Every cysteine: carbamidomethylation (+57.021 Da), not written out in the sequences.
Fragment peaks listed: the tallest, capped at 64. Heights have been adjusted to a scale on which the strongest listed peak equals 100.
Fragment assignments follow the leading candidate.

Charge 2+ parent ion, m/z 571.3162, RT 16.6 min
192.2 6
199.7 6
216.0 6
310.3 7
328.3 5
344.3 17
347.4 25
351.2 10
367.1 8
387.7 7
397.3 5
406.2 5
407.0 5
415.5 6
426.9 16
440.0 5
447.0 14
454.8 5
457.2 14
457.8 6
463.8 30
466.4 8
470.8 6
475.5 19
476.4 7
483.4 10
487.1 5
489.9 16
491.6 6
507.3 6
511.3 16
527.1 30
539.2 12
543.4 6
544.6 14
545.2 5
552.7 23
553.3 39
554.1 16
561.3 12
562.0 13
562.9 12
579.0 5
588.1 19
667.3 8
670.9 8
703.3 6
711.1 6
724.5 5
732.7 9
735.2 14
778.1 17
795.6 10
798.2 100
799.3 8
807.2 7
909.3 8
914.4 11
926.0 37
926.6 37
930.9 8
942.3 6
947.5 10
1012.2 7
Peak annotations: 347.4 y3 +AEK; 475.5 y4 +Q; 351.2 y6^2 +IL; 798.2 y7 +P; 926.6 y8 +Q; 463.8 y8^2; 344.3 b3 +SQQ; 667.3 b6 +PIL; 795.6 b7 +Q; 476.4 y4 M+1; 799.3 y7 M+1
Possible identities:
#1 SQQPILQAEK | near certain, 99%
PTMs: none
Elemental formula: C49H84N14O17
Intensity explained: 32%
Cleavages seen: 5 of 9
Protein's organism: Trichococcus patagoniensis
Neutral mass: 1140.618 Da

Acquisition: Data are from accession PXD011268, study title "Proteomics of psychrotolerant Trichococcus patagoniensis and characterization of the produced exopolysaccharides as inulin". The sample was sourced from Trichococcus patagoniensis. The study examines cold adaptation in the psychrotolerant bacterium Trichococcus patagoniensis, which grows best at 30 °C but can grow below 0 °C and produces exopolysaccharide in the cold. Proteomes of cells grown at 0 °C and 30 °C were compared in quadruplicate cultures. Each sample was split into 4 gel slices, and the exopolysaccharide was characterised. Conditions of this sample: strain: DSM 18806T; material: cells; treatment: growth at 30 °C; extract: French press lysate, in-gel tryptic digest; fraction: gel slice d. The digestion used trypsin. Peptides were fragmented with CID and the spectra were recorded on LTQ Orbitrap. Fragment tolerance: 0.5 m/z.